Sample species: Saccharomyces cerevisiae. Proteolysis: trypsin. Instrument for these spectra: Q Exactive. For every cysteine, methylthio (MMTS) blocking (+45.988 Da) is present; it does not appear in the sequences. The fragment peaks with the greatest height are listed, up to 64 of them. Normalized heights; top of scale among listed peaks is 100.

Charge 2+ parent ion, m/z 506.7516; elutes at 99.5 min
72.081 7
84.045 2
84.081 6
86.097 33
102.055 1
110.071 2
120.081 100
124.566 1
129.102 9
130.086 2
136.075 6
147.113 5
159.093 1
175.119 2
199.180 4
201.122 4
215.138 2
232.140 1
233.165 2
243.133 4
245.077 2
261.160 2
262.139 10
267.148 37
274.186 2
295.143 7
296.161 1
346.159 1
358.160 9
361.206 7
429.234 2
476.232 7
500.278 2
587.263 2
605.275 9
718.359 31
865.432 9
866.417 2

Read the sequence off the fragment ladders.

Given a precursor m/z of 506.7516 and a charge of 2+, the neutral mass equals 1011.489 Da.

y series, C-terminal residue first, counted from water plus a proton (19.018):
y1 147.113: +128.095 = K
y2 262.139: +115.026 = D
y3 361.206: +99.067 = V
y4 476.232: +115.026 = D
y5 605.275: +129.043 = E
y6 718.359: +113.084 = L/I
y7 865.432: +147.073 = F
Beyond the last y ion, up to the whole peptide (MH+): 147.06 = F

Calculated mass 1011.491 Da; matched peptide FFIEDVDK. The ladders do not distinguish L from I.

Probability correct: 99%
Ions assigned: 147.113 -> y1, 262.139 -> y2, 361.206 -> y3, 476.232 -> y4, 605.275 -> y5, 718.359 -> y6, 865.432 -> y7, 295.143 -> b2, 129.102 -> y1-H2O, 130.086 -> y1-NH3, 587.263 -> y5-H2O, 267.148 -> a2, 215.138 -> int. IE-CO, 233.165 -> int. FI-CO, 243.133 -> int. IE, 245.077 -> int. ED, 261.160 -> int. FI, 358.160 -> int. IED, 72.081 -> V immonium, 84.045 -> E-H2O immonium, 84.081 -> K-NH3 immonium, 86.097 -> L/I immonium, 102.055 -> E immonium, 120.081 -> F immonium